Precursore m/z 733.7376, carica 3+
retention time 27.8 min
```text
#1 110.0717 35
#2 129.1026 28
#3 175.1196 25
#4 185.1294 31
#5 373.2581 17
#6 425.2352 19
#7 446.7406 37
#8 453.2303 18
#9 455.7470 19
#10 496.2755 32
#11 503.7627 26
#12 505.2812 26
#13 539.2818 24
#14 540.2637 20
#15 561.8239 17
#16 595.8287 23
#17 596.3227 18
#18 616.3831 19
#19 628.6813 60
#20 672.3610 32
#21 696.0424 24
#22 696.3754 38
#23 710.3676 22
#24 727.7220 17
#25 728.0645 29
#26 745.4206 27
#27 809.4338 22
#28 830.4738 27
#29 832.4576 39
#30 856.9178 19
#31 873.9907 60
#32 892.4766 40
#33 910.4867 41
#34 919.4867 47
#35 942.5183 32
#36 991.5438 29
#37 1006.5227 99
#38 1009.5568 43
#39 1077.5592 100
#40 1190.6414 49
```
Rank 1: IAM(ox)HAGIVTVLASSSEKDVVR
Probability correct: 98%
Next best: none
PTMs: oxidation on M3; Molecular formula: C94H163N27O31S; Monoisotopic mass: 2198.1729 Da; Protein: Glutamate 5-kinase (proB, A0A1M6FHX1)
Assigned peaks: [(175.1196, "y1"), (373.2581, "y3"), (616.3831, "y5"), (745.4206, "y6"), (832.4576, "y7"), (919.4867, "y8"), (1006.5227, "y9"), (503.7627, "y9++"), (1077.5592, "y10"), (539.2818, "y10++"), (1190.6414, "y11"), (595.8287, "y11++"), (830.4738, "y16++"), (672.3610, "y19+++"), (696.0424, "y20+++"), (185.1294, "b2"), (540.2637, "b5"), (710.3676, "b7"), (809.4338, "b8"), (910.4867, "b9"), (455.7470, "b9++"), (1009.5568, "b10"), (505.2812, "b10++"), (561.8239, "b11++"), (892.4766, "b9-H2O"), (446.7406, "b9-H2O++"), (991.5438, "b10-H2O"), (496.2755, "b10-H2O++"), (728.0645, "precursor-NH3+++"), (110.0717, "imm(H)"), (696.3754, "y20+++ isotope")]

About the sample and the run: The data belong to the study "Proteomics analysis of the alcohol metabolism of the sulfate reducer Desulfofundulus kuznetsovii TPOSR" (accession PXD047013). Biological source: Desulfofundulus sp. TPOSR. The protease here was trypsin. Instrument: Orbitrap Exploris 480, HCD.